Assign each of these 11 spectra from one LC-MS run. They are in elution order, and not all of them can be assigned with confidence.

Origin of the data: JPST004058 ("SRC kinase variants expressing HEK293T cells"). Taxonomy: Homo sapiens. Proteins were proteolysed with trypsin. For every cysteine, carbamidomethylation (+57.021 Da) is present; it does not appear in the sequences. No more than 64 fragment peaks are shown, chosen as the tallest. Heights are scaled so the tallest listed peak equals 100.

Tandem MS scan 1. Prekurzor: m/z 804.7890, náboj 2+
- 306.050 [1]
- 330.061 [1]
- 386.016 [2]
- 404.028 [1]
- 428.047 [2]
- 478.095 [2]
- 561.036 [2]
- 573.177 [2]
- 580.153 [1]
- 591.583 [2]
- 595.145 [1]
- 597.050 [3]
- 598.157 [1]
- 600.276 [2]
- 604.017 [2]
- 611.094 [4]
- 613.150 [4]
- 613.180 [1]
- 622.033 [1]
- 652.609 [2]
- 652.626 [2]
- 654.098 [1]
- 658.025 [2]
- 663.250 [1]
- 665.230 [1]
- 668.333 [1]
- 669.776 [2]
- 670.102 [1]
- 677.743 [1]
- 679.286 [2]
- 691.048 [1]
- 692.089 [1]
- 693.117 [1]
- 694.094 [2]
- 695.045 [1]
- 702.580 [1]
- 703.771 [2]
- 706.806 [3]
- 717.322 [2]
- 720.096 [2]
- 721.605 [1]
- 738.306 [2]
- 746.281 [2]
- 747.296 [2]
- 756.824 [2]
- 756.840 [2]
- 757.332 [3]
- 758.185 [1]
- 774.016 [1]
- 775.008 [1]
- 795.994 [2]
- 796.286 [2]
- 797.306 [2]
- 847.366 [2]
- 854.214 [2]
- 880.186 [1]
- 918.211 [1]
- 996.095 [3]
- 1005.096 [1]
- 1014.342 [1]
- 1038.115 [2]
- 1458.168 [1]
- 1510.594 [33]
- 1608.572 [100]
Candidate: RGS(ph)ASGS(ph)EPAGDSDR (prob. 25%) or RGSAS(ph)GS(ph)EPAGDSDR (prob. 20%) or RGS(ph)AS(ph)GSEPAGDSDR (prob. 5%)
Same sequence; the site is what is uncertain.
What each peak is under the best match:
- b7-H3PO4, 665.230
- y14-H3PO4²⁺, 677.743
- y7, 717.322
- precursor-NH3²⁺, 796.286
- precursor, 1608.572

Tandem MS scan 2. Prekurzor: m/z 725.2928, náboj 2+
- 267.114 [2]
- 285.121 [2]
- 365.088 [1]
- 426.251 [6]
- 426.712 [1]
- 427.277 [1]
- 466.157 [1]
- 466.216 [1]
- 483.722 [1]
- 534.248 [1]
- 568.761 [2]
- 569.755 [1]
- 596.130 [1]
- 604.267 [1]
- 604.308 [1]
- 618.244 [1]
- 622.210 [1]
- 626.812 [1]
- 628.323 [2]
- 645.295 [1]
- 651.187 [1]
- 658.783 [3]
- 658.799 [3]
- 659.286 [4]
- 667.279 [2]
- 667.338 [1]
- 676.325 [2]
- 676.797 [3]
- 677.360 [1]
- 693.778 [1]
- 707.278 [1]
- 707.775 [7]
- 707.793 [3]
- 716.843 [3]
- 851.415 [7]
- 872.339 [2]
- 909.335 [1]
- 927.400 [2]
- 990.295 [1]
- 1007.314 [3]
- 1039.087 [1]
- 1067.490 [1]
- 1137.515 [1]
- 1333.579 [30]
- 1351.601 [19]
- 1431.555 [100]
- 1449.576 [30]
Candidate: QSS(ph)TDSSGGHPGPR (prob. 85%)
Modified residues: phosphorylation on S3
What each peak is:
- b3-H3PO4, 285.121
- b3-H2O, 365.088
- y4, 426.251
- y10²⁺, 483.722
- y11²⁺, 534.248
- y12-H3PO4²⁺, 568.761
- y7, 677.360
- y9, 851.415
- b10-NH3, 1007.314
- y11, 1067.490
- precursor, 1449.576

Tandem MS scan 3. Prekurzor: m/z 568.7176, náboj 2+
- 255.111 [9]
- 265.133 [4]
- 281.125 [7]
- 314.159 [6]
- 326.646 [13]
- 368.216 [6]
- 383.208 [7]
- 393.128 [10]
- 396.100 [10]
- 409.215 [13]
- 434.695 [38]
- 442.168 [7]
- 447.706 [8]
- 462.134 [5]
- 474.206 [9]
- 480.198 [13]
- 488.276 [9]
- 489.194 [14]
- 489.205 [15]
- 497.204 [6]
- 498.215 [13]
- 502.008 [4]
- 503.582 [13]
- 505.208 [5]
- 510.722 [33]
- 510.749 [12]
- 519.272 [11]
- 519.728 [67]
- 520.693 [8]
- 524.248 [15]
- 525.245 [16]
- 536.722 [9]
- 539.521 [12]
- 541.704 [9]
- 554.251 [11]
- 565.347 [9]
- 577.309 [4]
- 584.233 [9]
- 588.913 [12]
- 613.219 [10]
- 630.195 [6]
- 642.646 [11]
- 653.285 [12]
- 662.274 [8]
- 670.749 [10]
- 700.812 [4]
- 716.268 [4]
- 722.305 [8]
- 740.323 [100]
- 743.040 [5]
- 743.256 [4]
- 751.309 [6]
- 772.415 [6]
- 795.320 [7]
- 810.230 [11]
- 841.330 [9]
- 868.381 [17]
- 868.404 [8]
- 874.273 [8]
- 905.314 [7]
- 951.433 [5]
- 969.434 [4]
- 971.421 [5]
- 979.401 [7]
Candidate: S(ph)TQSEDFSR (prob. 90%) or ST(ph)QSEDFSR (prob. 10%)
Same sequence; the site is what is uncertain.
Modified residues: phosphorylation on S1
What each peak is under the best match:
- y3, 409.215
- y7²⁺, 434.695
- precursor-H3PO4²⁺, 519.728
- y4, 524.248
- y5, 653.285
- y6-H2O, 722.305
- y6, 740.323
- y7, 868.381
- y8, 969.434

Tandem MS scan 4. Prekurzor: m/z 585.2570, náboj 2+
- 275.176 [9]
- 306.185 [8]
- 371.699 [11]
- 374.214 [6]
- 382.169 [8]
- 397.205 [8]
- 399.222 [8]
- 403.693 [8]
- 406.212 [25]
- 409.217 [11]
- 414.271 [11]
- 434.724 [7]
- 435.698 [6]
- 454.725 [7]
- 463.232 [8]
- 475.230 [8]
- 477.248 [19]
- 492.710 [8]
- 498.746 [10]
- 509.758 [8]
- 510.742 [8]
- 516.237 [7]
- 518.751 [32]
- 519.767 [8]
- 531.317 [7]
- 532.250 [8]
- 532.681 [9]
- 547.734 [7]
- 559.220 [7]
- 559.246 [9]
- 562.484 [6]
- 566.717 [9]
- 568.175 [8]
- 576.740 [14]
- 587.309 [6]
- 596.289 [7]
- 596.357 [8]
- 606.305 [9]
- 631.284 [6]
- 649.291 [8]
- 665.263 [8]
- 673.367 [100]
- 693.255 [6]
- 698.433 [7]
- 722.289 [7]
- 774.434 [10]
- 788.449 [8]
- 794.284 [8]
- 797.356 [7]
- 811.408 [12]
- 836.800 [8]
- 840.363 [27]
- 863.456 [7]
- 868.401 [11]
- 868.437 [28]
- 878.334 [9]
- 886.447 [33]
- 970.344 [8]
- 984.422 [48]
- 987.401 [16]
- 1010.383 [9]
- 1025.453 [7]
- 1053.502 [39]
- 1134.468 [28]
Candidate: GQGSS(ph)PVAMQK (prob. 99%)
Modified residues: phosphorylation on S5
What each peak is:
- y2, 275.176
- y7-H3PO4²⁺, 371.699
- y3, 406.212
- y4, 477.248
- y9²⁺, 492.710
- y10-H2O²⁺, 547.734
- precursor-NH3²⁺, 576.740
- a7, 665.263
- y6, 673.367
- b7, 693.255
- b9-H3PO4, 797.356
- y7, 840.363
- y9-H3PO4, 886.447
- y9, 984.422

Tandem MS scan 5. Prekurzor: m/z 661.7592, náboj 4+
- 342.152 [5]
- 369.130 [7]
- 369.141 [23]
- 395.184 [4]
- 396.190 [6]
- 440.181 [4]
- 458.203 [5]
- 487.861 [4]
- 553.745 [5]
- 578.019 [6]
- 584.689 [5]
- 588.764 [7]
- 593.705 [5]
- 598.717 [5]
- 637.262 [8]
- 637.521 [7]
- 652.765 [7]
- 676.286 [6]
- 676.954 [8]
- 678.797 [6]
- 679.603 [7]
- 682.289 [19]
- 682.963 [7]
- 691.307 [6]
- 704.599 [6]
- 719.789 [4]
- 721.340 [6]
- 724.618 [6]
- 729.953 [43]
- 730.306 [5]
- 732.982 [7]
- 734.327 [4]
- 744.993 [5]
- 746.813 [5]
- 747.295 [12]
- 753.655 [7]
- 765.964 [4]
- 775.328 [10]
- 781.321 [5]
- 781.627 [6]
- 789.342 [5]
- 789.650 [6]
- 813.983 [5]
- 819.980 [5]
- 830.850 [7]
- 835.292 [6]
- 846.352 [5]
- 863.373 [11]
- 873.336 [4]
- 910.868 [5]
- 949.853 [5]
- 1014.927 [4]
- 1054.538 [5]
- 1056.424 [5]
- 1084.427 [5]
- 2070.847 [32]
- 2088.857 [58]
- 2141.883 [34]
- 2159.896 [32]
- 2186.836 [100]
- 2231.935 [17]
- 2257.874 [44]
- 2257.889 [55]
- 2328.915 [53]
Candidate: EGEAAGGDHET(ph)ESTSDKETDIDDR (prob. 50%) or EGEAAGGDHETESTS(ph)DKETDIDDR (prob. 20%) or EGEAAGGDHETES(ph)TSDKETDIDDR (prob. 15%) or EGEAAGGDHETEST(ph)SDKETDIDDR (prob. 5%)
Same sequence; the site is what is uncertain.
What each peak is under the best match:
- b4-H2O, 369.141
- b5-H2O, 440.181
- y9²⁺, 553.745
- y10-NH3²⁺, 588.764
- precursor-H3PO4⁴⁺, 637.262
- y12-H2O²⁺, 682.289
- y12²⁺, 691.307
- y6, 734.327
- y13-H2O²⁺, 746.813
- b21³⁺, 747.295
- y22³⁺, 819.980
- y14²⁺, 846.352
- y7, 863.373
- y15²⁺, 910.868
- y18-H2O²⁺, 1056.424
- y19-H3PO4, 2088.857
- b21-H3PO4, 2141.883
- y20-H3PO4, 2159.896
- y19, 2186.836
- y20, 2257.874
- y21, 2328.915

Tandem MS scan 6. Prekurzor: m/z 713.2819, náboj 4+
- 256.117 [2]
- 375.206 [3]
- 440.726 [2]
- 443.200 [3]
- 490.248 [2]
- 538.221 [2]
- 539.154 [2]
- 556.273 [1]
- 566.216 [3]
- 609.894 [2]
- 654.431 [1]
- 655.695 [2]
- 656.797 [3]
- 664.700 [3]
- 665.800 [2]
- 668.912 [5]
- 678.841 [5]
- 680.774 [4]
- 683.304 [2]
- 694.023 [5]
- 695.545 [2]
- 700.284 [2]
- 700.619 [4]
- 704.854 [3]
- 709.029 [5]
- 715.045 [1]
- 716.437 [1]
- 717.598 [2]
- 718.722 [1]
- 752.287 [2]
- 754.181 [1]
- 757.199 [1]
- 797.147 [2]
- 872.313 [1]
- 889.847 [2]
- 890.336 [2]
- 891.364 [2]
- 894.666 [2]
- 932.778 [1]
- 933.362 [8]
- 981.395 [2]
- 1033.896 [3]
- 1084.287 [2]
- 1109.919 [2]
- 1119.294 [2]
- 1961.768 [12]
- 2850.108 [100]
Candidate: DRDYSDHPSGGSYRDSY(ph)ESYGNSR (prob. 25%) or DRDYSDHPSGGSY(ph)RDSYESYGNSR (prob. 20%)
Same sequence; the site is what is uncertain.
What each peak is under the best match:
- y6, 683.304
- y18³⁺, 700.284
- y18³⁺+i, 700.619
- precursor-NH3⁴⁺, 709.029
- b6, 752.287
- b7-NH3, 872.313
- b16-NH3²⁺, 889.847
- y17²⁺, 981.395
- y17, 1961.768
- precursor, 2850.108

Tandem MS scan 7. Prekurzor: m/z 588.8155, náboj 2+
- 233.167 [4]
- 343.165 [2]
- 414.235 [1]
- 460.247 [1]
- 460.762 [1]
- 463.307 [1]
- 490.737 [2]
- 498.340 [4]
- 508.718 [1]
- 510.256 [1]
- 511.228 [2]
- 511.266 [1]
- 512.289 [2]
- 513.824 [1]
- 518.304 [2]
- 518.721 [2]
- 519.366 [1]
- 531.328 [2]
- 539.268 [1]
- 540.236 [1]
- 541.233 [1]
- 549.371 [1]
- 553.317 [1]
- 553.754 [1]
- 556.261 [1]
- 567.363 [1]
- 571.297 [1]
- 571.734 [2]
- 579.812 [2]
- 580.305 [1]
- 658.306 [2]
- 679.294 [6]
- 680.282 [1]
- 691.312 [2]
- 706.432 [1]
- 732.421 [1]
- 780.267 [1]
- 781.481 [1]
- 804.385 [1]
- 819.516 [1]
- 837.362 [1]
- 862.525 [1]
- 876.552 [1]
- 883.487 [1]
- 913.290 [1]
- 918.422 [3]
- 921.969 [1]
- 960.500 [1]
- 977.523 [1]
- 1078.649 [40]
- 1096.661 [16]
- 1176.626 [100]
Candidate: AQGVRS(ph)PLLR (prob. 90%)
Modified residues: phosphorylation on S6
What each peak is:
- y7²⁺, 460.762
- y4, 498.340
- b5, 512.289
- y5-H3PO4, 567.363
- precursor-H2O²⁺, 579.812
- precursor-NH3²⁺, 580.305
- b6, 679.294
- y8-NH3, 960.500
- y8, 977.523
- precursor, 1176.626

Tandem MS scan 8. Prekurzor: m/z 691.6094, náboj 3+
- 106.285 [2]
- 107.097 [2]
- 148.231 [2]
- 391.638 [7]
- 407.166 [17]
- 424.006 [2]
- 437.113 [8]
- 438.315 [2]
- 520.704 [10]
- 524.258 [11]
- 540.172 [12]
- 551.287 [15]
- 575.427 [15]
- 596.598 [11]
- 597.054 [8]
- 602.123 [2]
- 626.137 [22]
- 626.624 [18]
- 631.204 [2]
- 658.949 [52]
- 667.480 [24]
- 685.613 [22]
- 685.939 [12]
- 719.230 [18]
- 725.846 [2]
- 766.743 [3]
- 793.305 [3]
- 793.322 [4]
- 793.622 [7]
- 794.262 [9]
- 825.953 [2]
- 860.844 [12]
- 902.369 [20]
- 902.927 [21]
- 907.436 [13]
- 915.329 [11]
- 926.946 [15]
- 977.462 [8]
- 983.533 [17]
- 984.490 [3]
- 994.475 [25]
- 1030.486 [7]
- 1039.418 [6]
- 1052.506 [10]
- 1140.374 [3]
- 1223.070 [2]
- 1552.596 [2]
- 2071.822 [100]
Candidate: T(ph)ASETRS(ph)EGSEYEEIPK (prob. 30%) or T(ph)AS(ph)ETRSEGSEYEEIPK (prob. 20%) or TAS(ph)ETRS(ph)EGSEYEEIPK (prob. 15%) or T(ph)ASET(ph)RSEGSEYEEIPK (prob. 15%)
Same sequence; the site is what is uncertain.
What each peak is under the best match:
- b9²⁺, 540.172
- precursor-H3PO4³⁺, 658.949
- b13²⁺, 794.262
- y15-NH3²⁺, 902.369
- y7, 907.436
- b15²⁺, 915.329
- y8, 994.475

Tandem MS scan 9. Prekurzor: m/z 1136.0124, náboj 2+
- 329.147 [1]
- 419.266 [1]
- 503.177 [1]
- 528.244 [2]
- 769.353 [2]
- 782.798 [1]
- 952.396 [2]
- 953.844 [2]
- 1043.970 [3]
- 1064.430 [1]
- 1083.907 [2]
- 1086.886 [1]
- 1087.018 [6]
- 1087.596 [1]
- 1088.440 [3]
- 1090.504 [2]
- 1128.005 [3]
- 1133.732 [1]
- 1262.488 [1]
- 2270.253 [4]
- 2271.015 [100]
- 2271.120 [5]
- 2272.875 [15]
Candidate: SPSGGAAGPLLTPSQS(ph)LDGS(ph)RR (prob. 15%) or SPSGGAAGPLLTPS(ph)QSLDGS(ph)RR (prob. 15%) or SPSGGAAGPLLTPS(ph)QS(ph)LDGSRR (prob. 15%) or SPSGGAAGPLLT(ph)PSQSLDGS(ph)RR (prob. 5%)
Same sequence; the site is what is uncertain.
What each peak is under the best match:
- b4, 329.147
- b7, 528.244
- y20²⁺, 1043.970
- precursor-H3PO4²⁺, 1087.018
- y10, 1262.488
- precursor, 2271.015

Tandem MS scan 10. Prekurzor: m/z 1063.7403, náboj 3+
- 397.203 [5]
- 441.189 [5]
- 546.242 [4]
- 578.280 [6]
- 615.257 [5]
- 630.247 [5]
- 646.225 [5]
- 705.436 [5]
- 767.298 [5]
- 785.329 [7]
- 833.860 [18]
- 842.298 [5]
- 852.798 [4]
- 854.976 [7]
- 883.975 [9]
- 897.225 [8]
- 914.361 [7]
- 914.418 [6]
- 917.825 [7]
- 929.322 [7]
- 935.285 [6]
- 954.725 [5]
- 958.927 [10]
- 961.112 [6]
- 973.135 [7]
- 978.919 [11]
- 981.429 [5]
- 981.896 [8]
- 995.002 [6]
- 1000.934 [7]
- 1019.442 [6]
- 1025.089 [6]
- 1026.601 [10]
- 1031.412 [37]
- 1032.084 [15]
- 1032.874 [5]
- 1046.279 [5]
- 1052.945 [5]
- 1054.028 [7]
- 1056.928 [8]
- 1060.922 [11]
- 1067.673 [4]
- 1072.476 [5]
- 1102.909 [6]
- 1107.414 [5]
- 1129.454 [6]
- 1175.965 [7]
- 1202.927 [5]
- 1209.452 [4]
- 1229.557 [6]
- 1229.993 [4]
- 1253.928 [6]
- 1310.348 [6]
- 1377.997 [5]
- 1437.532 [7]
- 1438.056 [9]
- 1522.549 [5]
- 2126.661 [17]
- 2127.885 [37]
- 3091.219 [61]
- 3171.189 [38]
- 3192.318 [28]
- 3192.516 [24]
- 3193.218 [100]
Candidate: SIDTESQGS(ph)SHFS(ph)PPDDIGSAESNCNYK (prob. 35%) or SIDTESQGSS(ph)HFS(ph)PPDDIGSAESNCNYK (prob. 20%) or SIDTES(ph)QGSSHFS(ph)PPDDIGSAESNCNYK (prob. 10%) or SIDTESQGS(ph)S(ph)HFSPPDDIGSAESNCNYK (prob. 10%)
Same sequence; the site is what is uncertain.
What each peak is under the best match:
- b5, 546.242
- b6-H2O, 615.257
- y6, 785.329
- y15²⁺, 833.860
- y7, 914.361
- b18-H3PO4²⁺, 981.896
- b20²⁺, 1102.909
- y10, 1129.454
- b22²⁺, 1202.927
- b11, 1209.452
- y22-H3PO4²⁺, 1229.993
- y24-H2O²⁺, 1377.997
- y25²⁺, 1437.532

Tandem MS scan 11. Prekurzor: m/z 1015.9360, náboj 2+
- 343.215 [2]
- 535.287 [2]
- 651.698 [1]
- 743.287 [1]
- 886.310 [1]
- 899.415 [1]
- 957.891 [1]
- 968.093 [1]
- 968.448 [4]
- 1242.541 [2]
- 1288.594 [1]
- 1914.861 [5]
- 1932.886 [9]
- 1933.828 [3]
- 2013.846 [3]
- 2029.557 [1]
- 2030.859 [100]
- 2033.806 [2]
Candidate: HGS(ph)GPNIILTGDSS(ph)PGFSK (prob. 45%) or HGS(ph)GPNIILTGDS(ph)SPGFSK (prob. 10%)
Same sequence; the site is what is uncertain.
What each peak is under the best match:
- y5, 535.287
- b7, 743.287
- b12, 1242.541
- y12, 1288.594
- precursor, 2030.859